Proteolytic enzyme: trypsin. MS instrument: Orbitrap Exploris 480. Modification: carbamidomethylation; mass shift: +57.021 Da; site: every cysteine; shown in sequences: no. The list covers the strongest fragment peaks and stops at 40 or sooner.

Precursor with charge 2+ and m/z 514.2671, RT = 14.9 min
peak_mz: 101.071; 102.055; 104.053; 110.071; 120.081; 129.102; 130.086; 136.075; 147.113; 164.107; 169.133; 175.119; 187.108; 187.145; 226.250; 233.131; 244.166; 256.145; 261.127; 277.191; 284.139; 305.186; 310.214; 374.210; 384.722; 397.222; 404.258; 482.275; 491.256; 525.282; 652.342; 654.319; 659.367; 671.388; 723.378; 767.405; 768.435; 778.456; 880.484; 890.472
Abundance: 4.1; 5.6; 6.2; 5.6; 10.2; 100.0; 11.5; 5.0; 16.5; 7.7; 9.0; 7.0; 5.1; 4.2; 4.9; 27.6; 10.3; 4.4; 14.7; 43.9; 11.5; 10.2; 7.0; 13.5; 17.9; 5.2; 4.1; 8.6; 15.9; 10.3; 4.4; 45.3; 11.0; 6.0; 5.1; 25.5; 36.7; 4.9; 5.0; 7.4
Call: M[+15.9949]LIYGATSR
Probability: 0.99
Alternatives: nothing close
PTMs: oxidation on M1 | Monoisotopic mass: 1026.5168 Da | Intensity explained: 31% | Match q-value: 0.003 | Measured neutral mass: 1026.520 Da | Residues whose order the peaks leave open: G5-S8
Assigned peaks:
  175.119 y1 +R
  491.256 y5
  654.319 y6 +Y
  767.405 y7 +I
  880.484 y8 +L
  261.127 b2 +M[+15.9949]L
  374.210 b3 +I
  310.214 b3-CH4SO
  233.131 a2
  104.053 Imm-M
  136.075 Imm-Y